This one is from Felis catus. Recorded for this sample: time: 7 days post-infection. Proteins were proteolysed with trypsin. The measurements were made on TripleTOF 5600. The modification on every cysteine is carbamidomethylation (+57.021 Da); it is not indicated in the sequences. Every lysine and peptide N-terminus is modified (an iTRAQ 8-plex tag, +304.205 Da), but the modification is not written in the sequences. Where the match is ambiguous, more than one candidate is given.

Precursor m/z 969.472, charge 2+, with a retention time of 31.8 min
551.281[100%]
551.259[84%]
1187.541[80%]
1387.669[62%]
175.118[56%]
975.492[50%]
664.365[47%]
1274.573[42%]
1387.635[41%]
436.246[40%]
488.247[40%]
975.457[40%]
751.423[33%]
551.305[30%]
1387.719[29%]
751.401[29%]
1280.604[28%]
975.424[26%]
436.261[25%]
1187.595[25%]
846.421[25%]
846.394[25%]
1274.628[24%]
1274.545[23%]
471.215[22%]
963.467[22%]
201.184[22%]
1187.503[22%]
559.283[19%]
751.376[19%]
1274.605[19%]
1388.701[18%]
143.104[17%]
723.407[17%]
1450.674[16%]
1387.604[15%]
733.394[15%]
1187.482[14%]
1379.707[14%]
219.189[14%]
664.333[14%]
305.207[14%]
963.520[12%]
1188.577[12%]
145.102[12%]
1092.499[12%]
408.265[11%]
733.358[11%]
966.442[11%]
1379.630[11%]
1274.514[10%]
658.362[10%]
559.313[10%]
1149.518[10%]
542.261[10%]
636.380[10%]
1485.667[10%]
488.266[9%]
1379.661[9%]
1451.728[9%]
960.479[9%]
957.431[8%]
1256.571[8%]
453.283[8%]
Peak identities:
175.118  y1
488.247  y4
559.283  y5
658.362  y6
846.421  y8
975.457  y9
1187.541  y11
1274.573  y12
1387.669  y13
436.246  b1
551.281  b2
664.365  b3
751.401  b4
963.467  b6
1092.499  b7
1149.518  b8
1280.604  b9
1379.661  b10
1450.674  b11
471.215  y4-NH3
542.261  y5-NH3
957.431  y9-H2O
1256.571  y12-H2O
1485.667  y14-NH3
733.394  b4-H2O
408.265  a1
636.380  a3
723.407  a4
960.479  precursor-H2O++
Possible sequences: {"MDLSPDEGMVAPTDR": "99%"}
Modifications: only the fixed ones
Formula: C73[13C]7H132N21[15N]O29S2
Explained intensity: 52%
Backbone bonds with an ion: 11 of 14
Source protein: Microtubule-associated protein (MAP4, A0ABI8AQJ9)
Position in protein: 365-379
Measured neutral mass: 1936.929 Da